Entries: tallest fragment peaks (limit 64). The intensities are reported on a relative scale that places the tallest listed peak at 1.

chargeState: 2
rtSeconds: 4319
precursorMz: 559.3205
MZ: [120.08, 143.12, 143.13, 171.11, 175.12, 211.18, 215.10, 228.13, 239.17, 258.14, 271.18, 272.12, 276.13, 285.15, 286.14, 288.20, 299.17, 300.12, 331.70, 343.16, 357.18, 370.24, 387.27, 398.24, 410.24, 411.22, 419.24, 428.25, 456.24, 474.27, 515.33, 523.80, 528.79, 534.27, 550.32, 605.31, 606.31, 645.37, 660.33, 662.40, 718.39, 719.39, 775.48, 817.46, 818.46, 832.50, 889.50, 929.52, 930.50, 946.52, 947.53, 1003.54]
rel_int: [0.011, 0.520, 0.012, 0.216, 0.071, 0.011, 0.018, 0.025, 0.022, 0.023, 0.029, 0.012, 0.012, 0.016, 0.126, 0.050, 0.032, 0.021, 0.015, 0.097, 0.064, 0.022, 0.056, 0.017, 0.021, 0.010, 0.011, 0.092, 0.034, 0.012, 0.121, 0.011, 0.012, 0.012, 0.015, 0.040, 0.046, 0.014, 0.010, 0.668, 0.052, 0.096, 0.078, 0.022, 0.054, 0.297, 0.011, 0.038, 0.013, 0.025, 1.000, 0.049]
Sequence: AVDGIFQVIR 99%
Modifications: none | Elemental formula: C51H84N14O14 | Precursor error: -2.4 ppm | Explained intensity: 85%
Peak assignments: 120.08 -> imm(F); 143.12 -> a2; 171.11 -> b2; 175.12 -> y1; 215.10 -> int VD; 228.13 -> int QV; 258.14 -> a3; 271.18 -> y2-NH3; 272.12 -> int VDG; 276.13 -> int FQ; 286.14 -> b3; 288.20 -> y2; 331.70 -> y5 2+; 343.16 -> b4; 370.24 -> y3-NH3; 387.27 -> y3; 428.25 -> a5; 456.24 -> b5; 474.27 -> y8 2+; 515.33 -> y4; 523.80 -> y9 2+; 550.32 -> p-H2O 2+; 645.37 -> y5-NH3; 662.40 -> y5; 775.48 -> y6; 832.50 -> y7; 929.52 -> y8-H2O; 930.50 -> y8-NH3; 947.53 -> y8

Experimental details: Species in the dataset: Yarrowia lipolytica and Rhodotorula toruloides. The sample: strain: IFO0880; material: cells; method: label-free data-dependent acquisition, Orbitrap Fusion Lumos. The sample was digested using trypsin. MS2 fragmentation method: HCD.